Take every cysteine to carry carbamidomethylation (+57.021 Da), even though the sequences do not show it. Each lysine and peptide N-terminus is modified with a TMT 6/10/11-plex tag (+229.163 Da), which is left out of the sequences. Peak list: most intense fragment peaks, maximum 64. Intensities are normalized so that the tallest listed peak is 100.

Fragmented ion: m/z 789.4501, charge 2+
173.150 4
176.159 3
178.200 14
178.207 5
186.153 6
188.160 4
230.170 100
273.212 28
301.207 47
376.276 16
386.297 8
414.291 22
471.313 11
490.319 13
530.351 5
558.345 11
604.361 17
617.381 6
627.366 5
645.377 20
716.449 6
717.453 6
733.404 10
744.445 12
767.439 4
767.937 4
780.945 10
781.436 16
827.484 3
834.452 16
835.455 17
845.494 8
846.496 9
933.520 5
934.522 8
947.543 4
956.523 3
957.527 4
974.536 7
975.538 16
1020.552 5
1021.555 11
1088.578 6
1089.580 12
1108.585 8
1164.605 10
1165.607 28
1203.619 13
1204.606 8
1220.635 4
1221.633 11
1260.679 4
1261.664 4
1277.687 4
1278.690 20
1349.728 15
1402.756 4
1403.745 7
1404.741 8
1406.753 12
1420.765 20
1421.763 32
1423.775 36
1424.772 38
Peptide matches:
1. ALGSSVTENNK	secure, 99%
Modified residues: only the fixed ones; Calculated mass: 1576.8826 Da; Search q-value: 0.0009; Organism: Mus musculus
Annotated peaks:
173.150 4 ?
176.159 3 ?
178.200 14 ?
178.207 5 ?
186.153 6 ?
188.160 4 ?
230.170 100 tag ion
273.212 28 a1
301.207 47 b1
376.276 16 y1
386.297 8 a2
414.291 22 b2
471.313 11 b3
490.319 13 y2
530.351 5 a4
558.345 11 b4
604.361 17 y3
617.381 6 a5
627.366 5 b5-H2O
645.377 20 b5
716.449 6 a6
717.453 6 ?
733.404 10 y4
744.445 12 b6
767.439 4 ?
767.937 4 ?
780.945 10 ?
781.436 16 ?
827.484 3 b7-H2O
834.452 16 y5
835.455 17 y5 13C
845.494 8 b7
846.496 9 b7 13C
933.520 5 y6
934.522 8 ?
947.543 4 ?
956.523 3 b8-H2O
957.527 4 b8-H2O 13C
974.536 7 b8
975.538 16 ?
1020.552 5 y7
1021.555 11 ?
1088.578 6 b9
1089.580 12 y8-H2O
1108.585 8 ?
1164.605 10 y9
1165.607 28 ?
1203.619 13 ?
1204.606 8 ?
1220.635 4 ?
1221.633 11 ?
1260.679 4 ?
1261.664 4 ?
1277.687 4 y10
1278.690 20 ?
1349.728 15 ?
1402.756 4 ?
1403.745 7 ?
1404.741 8 ?
1406.753 12 ?
1420.765 20 ?
1421.763 32 ?
1423.775 36 ?
1424.772 38 ?

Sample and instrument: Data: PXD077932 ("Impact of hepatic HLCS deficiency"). The specimen is from Mus musculus. The sample was digested using trypsin. The fragmentation method was HCD, and the measurements were made on Orbitrap Fusion Lumos.